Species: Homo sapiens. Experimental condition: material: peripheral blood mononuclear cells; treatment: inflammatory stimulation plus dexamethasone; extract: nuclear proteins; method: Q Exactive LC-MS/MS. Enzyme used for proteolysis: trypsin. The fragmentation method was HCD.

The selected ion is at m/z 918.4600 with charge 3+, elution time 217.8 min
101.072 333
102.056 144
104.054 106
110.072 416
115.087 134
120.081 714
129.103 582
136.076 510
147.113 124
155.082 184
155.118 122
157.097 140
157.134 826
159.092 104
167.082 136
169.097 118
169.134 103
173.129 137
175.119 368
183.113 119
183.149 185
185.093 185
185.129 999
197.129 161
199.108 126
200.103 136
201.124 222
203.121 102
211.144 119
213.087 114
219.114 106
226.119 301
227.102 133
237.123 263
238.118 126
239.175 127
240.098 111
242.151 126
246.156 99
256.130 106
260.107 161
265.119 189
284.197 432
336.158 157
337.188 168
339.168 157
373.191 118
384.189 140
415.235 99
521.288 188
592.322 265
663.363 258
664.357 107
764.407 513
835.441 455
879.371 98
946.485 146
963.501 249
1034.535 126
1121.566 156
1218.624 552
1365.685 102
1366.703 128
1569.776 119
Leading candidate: ALVMQLFQDHGFFPSAQATAAFQAR as its M+1 isotope
Match confidence: 85%
Also possible: none
Calculated monoisotopic mass: 2751.3591 Da
Share of listed intensity explained: 63%
Protein: Protein capicua homolog (CIC, Q96RK0)
Location: 2381-2405
Peaks accounted for:
101.072 333 immonium Q
102.056 144 ?
104.054 106 immonium M
110.072 416 immonium H
115.087 134 ?
120.081 714 immonium F
129.103 582 ?
136.076 510 ?
147.113 124 ?
155.082 184 ?
155.118 122 ?
157.097 140 internal PS-CO
157.134 826 a2
159.092 104 ?
167.082 136 internal PS-H2O
169.097 118 ?
169.134 103 ?
173.129 137 ?
175.119 368 y1
183.113 119 ?
183.149 185 ?
185.093 185 internal PS
185.129 999 b2
197.129 161 ?
199.108 126 ?
200.103 136 internal AQ
201.124 222 ?
203.121 102 ?
211.144 119 ?
213.087 114 ?
219.114 106 internal AF
226.119 301 ?
227.102 133 ?
237.123 263 ?
238.118 126 internal PSA-H2O
239.175 127 ?
240.098 111 ?
242.151 126 internal QL
246.156 99 y2
256.130 106 internal PSA
260.107 161 internal MQ
265.119 189 ?
284.197 432 b3
336.158 157 ?
337.188 168 ?
339.168 157 ?
373.191 118 internal MQL
384.189 140 internal PSAQ
415.235 99 b4
521.288 188 y4
592.322 265 y5
663.363 258 y6
664.357 107 ?
764.407 513 y7
835.441 455 y8
879.371 98 ?
946.485 146 y9-NH3
963.501 249 y9
1034.535 126 y10
1121.566 156 y11
1218.624 552 y12
1365.685 102 y13
1366.703 128 ?
1569.776 119 y15